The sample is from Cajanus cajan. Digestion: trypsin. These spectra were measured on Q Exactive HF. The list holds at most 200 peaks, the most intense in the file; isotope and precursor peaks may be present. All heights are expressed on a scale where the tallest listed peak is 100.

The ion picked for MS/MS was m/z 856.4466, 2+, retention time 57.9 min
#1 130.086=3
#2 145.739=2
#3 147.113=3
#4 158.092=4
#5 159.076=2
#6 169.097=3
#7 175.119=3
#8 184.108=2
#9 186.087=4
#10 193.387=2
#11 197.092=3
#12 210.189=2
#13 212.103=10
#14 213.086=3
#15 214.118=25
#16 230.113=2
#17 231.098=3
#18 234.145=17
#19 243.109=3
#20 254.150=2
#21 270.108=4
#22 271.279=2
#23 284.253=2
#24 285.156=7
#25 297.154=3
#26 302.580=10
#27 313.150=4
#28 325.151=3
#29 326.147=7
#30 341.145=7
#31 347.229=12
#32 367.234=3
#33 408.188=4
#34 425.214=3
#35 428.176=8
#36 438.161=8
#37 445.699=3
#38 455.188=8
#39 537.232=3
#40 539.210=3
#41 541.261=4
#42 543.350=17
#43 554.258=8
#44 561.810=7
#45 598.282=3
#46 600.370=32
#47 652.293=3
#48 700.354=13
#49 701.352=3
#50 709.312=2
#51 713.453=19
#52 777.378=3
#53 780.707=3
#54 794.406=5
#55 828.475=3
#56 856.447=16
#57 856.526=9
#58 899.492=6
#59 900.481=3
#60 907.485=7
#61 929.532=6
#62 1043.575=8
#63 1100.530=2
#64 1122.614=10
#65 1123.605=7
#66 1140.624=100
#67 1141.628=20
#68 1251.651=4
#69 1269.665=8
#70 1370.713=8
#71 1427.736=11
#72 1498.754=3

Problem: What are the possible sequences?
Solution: VNAGTEPNTDLGPVISK (confidence 99%)

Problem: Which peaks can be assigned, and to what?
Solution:
130.086,y1-17
147.113,y1
158.092,int NA-28
159.076,int GT
184.108,int PN-28
186.087,int NA
197.092,b2-17
212.103,int PN
213.086,int TE-18
214.118,b2
230.113,int AGT
231.098,int TE
234.145,y2
243.109,int NAG
254.150,int GPV
285.156,b3
313.150,int PNT
325.151,b4-17
341.145,int EPN
347.229,y3
367.234,int LGPV
425.214,b5-18
428.176,int PNTD
541.261,int PNTDL
543.350,y5
554.258,b6-18
561.810,y11-18(2+)
598.282,int PNTDLG
600.370,y6
652.293,b7-17
713.453,y7
828.475,y8
856.447,prec(2+)
929.532,y9
1043.575,y10
1122.614,y11-18
1140.624,y11
1141.628,y11 iso1
1251.651,y12-18
1269.665,y12
1370.713,y13
1427.736,y14

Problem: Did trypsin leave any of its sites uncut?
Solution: No.

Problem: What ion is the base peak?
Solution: The signal at m/z 1140.624 corresponds to y11, namely the last 11 residues (PNTDLGPVISK), charge 1+.

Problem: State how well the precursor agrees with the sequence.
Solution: Taking 856.4467 as the calculated m/z, the error equals -0.1 ppm.

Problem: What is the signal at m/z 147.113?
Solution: It is y1 at m/z 147.113: the last residue (K), charge 1+.